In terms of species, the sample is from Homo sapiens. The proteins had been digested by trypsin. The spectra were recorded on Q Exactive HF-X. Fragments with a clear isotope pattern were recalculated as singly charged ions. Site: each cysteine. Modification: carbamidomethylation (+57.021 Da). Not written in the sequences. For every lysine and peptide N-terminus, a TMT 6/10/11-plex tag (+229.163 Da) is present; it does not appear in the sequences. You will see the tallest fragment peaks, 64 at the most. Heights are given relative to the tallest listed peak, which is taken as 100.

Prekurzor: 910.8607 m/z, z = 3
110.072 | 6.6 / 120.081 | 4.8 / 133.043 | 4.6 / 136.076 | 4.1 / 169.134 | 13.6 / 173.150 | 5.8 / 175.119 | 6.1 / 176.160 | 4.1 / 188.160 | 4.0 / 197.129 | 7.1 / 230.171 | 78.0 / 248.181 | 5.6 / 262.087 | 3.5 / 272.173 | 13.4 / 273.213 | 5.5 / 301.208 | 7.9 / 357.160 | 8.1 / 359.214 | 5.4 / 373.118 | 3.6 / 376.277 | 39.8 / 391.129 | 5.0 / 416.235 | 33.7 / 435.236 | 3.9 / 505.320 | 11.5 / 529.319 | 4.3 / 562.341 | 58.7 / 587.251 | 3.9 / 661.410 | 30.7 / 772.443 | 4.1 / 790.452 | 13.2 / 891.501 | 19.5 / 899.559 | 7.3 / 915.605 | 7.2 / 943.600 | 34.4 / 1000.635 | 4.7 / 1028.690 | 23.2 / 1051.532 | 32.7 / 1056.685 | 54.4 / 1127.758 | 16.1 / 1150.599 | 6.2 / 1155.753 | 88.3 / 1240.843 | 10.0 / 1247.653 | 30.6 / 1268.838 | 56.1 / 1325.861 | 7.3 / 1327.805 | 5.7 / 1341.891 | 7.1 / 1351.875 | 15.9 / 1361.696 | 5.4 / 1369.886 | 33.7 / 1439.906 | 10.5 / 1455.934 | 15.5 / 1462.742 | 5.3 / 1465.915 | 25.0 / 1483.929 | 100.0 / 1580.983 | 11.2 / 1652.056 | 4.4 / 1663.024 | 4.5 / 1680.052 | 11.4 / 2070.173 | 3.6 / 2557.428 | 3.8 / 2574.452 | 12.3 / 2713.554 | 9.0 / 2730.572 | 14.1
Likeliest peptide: ADLGKIVLTNPVCTEVGEK
Match confidence: confident, 99%
Modified residues: only the fixed ones
Molecular formula: C112[13C]12H211N26[15N]3O36S
Share of listed intensity explained: 89%
Bond coverage: 17 of 18
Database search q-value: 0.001
Neutral mass: 2729.560 Da
Residues whose order the peaks leave open: G4-K5
Ion assignments:
376.277  y1 +K
505.320  y2 +E
562.341  y3 +G
661.410  y4 +V
790.452  y5 +E
891.501  y6 +T
1051.532  y7 +C
1150.599  y8 +V
1247.653  y9 +P
1361.696  y10 +N
1462.742  y11 +T
301.208  b1 +A
416.235  b2 +D
529.319  b3 +L
943.600  b5 +GK
1056.685  b6 +I
1155.753  b7 +V
1268.838  b8 +L
1369.886  b9 +T
1483.929  b10 +N
1580.983  b11 +P
1680.052  b12 +V
2070.173  b15 +CTE
772.443  y5-H2O
1351.875  b9-H2O
1465.915  b10-H2O
1663.024  b12-NH3
273.213  a1
915.605  a5
1028.690  a6
1127.758  a7
1240.843  a8
1341.891  a9
1455.934  a10
1652.056  a12
2730.572  parent
169.134  PV-CO internal
197.129  PV internal
262.087  CT internal
357.160  PVC internal
373.118  CTE-H2O internal
391.129  CTE internal
587.251  PVCTE internal
133.043  immonium C(cam)
230.171  cleaved tag